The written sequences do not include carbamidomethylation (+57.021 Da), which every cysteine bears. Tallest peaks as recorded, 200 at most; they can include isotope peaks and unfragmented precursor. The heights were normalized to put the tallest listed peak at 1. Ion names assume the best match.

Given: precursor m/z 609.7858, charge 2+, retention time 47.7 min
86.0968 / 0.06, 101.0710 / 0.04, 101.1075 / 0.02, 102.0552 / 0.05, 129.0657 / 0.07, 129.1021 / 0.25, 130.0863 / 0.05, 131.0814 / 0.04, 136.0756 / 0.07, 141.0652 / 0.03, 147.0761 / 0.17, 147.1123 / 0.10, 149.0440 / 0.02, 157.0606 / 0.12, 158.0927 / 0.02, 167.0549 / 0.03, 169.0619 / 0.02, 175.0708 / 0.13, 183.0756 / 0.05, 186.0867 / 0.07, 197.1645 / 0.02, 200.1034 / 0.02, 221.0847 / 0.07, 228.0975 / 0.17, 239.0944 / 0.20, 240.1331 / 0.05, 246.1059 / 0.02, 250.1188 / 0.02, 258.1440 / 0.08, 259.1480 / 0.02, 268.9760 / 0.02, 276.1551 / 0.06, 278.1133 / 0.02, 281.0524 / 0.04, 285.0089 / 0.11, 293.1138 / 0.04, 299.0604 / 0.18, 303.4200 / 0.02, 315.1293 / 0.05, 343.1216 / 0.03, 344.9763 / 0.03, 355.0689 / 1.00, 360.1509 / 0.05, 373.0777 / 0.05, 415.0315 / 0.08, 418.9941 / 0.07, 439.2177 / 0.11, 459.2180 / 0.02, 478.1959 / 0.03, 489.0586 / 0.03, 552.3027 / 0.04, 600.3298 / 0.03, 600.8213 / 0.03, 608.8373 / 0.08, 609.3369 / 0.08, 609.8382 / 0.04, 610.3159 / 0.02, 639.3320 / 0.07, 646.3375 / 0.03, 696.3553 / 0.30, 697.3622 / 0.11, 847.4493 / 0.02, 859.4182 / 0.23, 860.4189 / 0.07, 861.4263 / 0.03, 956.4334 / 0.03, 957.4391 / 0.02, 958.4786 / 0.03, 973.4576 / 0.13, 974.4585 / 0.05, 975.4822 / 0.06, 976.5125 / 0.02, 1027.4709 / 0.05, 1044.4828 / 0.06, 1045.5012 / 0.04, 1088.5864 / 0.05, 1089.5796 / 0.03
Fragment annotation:
mz,ion
86.0968,immonium L/I
101.1075,immonium K
102.0552,immonium E
129.1021,y_1-18
130.0863,y_1-17
136.0756,immonium Y
147.0761,a_2
147.1123,y_1
157.0606,b_2-18
158.0927,int(AN-28)
175.0708,b_2
186.0867,int(AN)
228.0975,b_3-18
246.1059,b_3
250.1188,int(NY-28)
258.1440,y_2-18
259.1480,y_2-18 iso1
276.1551,y_2
278.1133,int(NY)
293.1138,int(YE)
343.1216,b_4-17
360.1509,b_4
439.2177,y_3
552.3027,y_4
639.3320,y_5
696.3553,y_6
697.3622,y_6 iso1
859.4182,y_7
860.4189,y_7 iso1
861.4263,y_7 iso2
956.4334,y_8-17
957.4391,y_8-17 iso1
973.4576,y_8
974.4585,y_8 iso1
1027.4709,y_9-17
Possible identities: {"SSANYGSLYEK": 0.99}
Modified residues: none | Formula: C53H79N13O20 | Explained intensity: 49% | Bonds covered: 9 of 10 | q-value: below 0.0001 | Source protein: Processing protease (BATR1942_06235, A0ABM5LWW2) | Organism: Bacillus atrophaeus | Observed mass: 1217.557 Da | Residues the ladder does not order: none

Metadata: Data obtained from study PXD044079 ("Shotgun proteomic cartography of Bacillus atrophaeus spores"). Source species: Bacillus atrophaeus ATCC 9372. The digesting enzyme was trypsin. The instrument in this experiment was Q Exactive HF.